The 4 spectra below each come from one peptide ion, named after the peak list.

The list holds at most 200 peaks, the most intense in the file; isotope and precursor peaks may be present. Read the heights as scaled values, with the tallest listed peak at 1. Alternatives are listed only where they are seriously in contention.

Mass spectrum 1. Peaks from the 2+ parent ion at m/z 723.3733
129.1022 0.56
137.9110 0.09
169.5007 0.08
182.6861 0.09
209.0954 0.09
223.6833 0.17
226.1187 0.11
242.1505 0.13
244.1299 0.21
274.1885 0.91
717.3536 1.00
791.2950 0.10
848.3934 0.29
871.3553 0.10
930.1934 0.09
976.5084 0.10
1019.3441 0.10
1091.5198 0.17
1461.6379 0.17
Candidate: QLLDKMPSSGDVR, fairly confident
Modifications: none; Formula: C60H104N18O21S; Protein: NADH-quinone oxidoreductase subunit D (nuoD, A0A060HPD0); Residues: 293-305
Peak identities:
242.1505,b2
244.1299,DK internal
274.1885,y2
717.3536,y7
848.3934,y8
1091.5198,y10

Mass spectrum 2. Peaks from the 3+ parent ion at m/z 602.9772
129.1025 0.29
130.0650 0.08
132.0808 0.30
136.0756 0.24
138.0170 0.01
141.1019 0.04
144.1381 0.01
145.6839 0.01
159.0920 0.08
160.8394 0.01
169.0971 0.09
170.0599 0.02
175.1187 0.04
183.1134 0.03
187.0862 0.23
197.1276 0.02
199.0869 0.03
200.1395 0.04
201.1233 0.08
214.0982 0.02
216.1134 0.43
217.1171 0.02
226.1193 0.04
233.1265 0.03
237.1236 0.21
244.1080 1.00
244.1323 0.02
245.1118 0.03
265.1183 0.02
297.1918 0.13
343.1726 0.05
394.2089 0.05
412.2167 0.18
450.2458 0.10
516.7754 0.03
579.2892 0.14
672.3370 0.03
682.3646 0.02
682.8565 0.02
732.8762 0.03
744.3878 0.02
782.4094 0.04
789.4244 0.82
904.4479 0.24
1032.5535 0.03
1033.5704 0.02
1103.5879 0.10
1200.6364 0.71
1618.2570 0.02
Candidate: GWVTYPAKDPLEFQR, confident
Modifications: none; Formula: C85H123N21O23; Protein: GRAM domain-containing protein (NVIE_020640, A0A060HMD8); Residues: 132-146
Peak identities:
136.0756,imm Y
141.1019,PA-CO internal
159.0920,imm W
169.0971,PA internal
175.1187,y1
183.1134,VT-H2O internal
200.1395,AK internal
201.1233,VT internal
216.1134,a2
217.1171,a2+i
237.1236,TY-CO internal
244.1080,b2
245.1118,b2+i
265.1183,TY internal
297.1918,PAK internal
343.1726,b3
412.2167,PAKD internal
450.2458,y3
516.7754,y8(2+)
579.2892,y4
732.8762,y12(2+)
782.4094,y13(2+)
789.4244,y6
904.4479,y7
1032.5535,y8
1103.5879,y9
1200.6364,y10

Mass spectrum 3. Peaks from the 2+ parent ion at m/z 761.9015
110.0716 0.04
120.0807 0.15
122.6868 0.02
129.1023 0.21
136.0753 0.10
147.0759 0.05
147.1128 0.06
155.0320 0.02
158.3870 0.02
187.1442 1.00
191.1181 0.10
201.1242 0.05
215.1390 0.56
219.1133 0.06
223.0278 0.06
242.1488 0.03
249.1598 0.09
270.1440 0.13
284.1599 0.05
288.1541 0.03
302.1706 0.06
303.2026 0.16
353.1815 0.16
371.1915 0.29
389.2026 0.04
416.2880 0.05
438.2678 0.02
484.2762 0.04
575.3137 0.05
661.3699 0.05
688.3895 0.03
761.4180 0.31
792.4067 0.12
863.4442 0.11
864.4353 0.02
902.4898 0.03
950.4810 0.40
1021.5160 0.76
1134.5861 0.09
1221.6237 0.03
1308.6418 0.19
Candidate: TLSSIASAMNMIGVK, confident
Modifications: none; Formula: C64H115N17O21S2; Protein: Uncharacterized aminotransferase OR putativesoluble hydrogenase, small subunit (NVIE_011960, A0A060HFQ8); Residues: 350-364
Peak identities:
129.1023,y1-H2O
147.1128,y1
187.1442,a2
201.1242,LS internal
215.1390,b2
270.1440,LSS-H2O internal
284.1599,b3-H2O
288.1541,LSS internal
302.1706,b3
303.2026,y3
371.1915,b4-H2O
389.2026,b4
416.2880,y4
484.2762,b5-H2O
661.3699,y6
792.4067,y7
863.4442,y8
950.4810,y9
1021.5160,y10
1221.6237,y12

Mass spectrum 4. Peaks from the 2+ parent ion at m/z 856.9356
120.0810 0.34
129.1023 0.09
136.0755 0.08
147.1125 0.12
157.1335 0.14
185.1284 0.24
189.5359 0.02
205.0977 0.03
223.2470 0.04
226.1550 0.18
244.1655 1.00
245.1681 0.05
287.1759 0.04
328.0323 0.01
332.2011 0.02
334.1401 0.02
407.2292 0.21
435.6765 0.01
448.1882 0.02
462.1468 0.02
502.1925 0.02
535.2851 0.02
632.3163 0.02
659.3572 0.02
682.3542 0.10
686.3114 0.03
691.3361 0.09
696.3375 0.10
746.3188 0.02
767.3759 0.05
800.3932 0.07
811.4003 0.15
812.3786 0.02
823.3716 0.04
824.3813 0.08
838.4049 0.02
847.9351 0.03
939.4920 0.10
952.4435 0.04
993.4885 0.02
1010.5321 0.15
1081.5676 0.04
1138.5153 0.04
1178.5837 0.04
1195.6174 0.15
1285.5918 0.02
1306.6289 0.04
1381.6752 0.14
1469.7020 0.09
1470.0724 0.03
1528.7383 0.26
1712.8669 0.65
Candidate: IAFGENAAKEFQYPK, confident
Modifications: none; Formula: C80H117N19O23; Protein: Putative iron-containing alcohol dehydrogenase (NVIE_027580, A0A060HPH1); Residues: 10-24
Peak identities:
120.0810,imm F
129.1023,y1-H2O
136.0755,imm Y
147.1125,y1
157.1335,a2
185.1284,b2
205.0977,FG internal
226.1550,y2-H2O
244.1655,y2
245.1681,y2+i
332.2011,b3
334.1401,FGE internal
407.2292,y3
535.2851,y4
682.3542,y5
686.3114,b7-NH3
691.3361,y12(2+)
800.3932,y14(2+)
811.4003,y6
847.9351,parent-H2O(2+)
939.4920,y7
1010.5321,y8
1081.5676,y9
1178.5837,b11
1195.6174,y10
1306.6289,b12
1381.6752,y12
1469.7020,b13
1528.7383,y13
1712.8669,parent

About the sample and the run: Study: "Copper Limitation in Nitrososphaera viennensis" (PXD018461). Taxon: Nitrososphaera viennensis EN76. Experimental condition: strain: EN76; material: cells; treatment: copper limitation (TETA chelator); time: 13 days; extract: TRIzol protein extract. Proteolysis: trypsin. Mass spectrometer used: Q Exactive Plus. Fragments with a clear isotope pattern were recalculated as singly charged ions.